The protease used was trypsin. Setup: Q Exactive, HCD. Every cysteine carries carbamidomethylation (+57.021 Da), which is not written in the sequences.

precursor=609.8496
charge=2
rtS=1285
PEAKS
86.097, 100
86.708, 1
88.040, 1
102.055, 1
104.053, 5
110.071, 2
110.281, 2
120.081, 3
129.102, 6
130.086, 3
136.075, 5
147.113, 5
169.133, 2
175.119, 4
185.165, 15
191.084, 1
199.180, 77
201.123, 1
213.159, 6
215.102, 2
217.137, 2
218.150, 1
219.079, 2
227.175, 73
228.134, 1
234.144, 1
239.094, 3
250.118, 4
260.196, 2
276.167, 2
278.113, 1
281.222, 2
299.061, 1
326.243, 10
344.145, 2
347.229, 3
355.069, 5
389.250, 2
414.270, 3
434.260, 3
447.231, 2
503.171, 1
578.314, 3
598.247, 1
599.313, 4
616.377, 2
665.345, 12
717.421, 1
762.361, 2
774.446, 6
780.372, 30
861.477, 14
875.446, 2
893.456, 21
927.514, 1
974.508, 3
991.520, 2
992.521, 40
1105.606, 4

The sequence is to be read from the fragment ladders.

From precursor m/z 609.8496 and charge 2+, the neutral mass comes to 1217.685 Da.

In the y series, reading runs from the C-terminus and begins at water plus a proton (19.018):
y1 175.119: +156.101 = R
y2 276.167: +101.048 = T
y3 389.250: +113.083 = L/I
y5 616.377: +227.127 = perhaps A + R, or L/I + N, or Q + V (order unknown)
y6 717.421: +101.044 = T
y7 774.446: +57.025 = G
y8 861.477: +87.031 = S
y9 992.521: +131.044 = M
y10 1105.606: +113.085 = L/I
Taking the last y ion from MH+ leaves 113.09 = L/I

These steps get as far as LLMSGT[227.127 Da]LTR, leaving the gaps open. I and L are not distinguished.

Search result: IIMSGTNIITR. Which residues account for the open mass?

NI accounts for the 227.127 gap (calc. 227.127).
Peptide mass: 1217.680 Da (calculated).

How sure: 99%
Labelled peaks: imm. L/I (86.097) | a2 (199.180) | b2 (227.175) | y9 (992.521) | y8 (861.477) | y7 (774.446) | imm. M (104.053) | y1 (175.119) | y10 (1105.606) | y9-H2O (974.508) | MS internal (219.079) | y5 (616.377) | y3 (389.250) | y2 (276.167) | y6 (717.421) | MS-CO internal (191.084) | NI internal (228.134)